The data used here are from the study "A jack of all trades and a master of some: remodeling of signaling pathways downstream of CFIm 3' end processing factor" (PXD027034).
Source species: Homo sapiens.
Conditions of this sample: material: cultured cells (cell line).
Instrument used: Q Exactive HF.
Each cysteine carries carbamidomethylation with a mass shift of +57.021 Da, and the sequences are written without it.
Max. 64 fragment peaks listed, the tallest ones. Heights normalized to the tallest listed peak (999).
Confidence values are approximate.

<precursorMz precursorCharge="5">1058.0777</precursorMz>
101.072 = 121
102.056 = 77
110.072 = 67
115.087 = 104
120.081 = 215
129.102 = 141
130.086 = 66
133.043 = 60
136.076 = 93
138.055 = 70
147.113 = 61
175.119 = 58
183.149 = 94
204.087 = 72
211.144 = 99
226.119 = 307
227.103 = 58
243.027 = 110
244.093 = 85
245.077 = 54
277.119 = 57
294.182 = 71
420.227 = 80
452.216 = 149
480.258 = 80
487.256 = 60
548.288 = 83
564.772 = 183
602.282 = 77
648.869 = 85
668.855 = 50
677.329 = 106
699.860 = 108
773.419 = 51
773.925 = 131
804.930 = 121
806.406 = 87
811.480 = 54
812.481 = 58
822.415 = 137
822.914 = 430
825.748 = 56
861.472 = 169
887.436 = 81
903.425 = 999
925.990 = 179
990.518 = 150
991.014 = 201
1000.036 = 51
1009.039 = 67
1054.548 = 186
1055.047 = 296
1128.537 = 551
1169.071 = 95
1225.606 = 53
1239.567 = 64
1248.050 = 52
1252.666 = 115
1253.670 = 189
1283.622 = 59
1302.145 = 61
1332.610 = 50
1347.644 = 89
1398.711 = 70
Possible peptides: unknown
Measured neutral mass: 5285.352 Da